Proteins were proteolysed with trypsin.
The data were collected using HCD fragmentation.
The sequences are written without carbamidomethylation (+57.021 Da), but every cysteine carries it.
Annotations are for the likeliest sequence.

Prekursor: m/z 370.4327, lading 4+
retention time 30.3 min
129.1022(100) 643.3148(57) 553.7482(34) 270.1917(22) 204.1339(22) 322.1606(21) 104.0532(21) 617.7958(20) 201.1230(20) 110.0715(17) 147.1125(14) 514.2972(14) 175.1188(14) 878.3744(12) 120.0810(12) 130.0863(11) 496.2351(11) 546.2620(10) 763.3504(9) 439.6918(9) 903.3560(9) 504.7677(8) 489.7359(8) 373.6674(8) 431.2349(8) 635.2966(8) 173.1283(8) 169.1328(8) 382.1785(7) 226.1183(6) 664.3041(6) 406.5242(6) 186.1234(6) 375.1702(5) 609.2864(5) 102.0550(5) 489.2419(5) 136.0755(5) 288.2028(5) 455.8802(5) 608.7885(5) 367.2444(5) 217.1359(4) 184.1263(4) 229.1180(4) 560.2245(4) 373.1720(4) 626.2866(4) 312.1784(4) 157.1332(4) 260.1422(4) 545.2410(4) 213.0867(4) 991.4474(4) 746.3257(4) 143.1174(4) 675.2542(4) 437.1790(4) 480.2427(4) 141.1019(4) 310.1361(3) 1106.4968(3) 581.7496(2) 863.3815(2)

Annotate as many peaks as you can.
immonium M (104.05); y1-H2O+ (129.10); y1-NH3+ (130.09); y1+ (147.11); y2-H2O+ (186.12); y2+ (204.13); a2+ (217.14); y6-H2O++ (373.17); y6-NH3++ (373.67); internal MKD (375.17); y6++ (382.18); y7++ (439.69); y11+++ (455.88); y8++ (496.24); y9++ (553.75); internal DQCR (560.22); y10-H2O++ (608.79); y10-NH3++ (609.29); y10++ (617.80); y5+ (635.30); y6-NH3+ (746.33); y6+ (763.35); y7+ (878.37); y9+ (1106.50)

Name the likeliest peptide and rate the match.
IMKDLDQCRDGK (near certain)

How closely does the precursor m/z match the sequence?
The calculated m/z is 370.4327, so the error is 0.0 ppm.

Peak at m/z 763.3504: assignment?
That's y6+ at m/z 763.3504, in other words the last 6 residues (QCRDGK), charge 1+.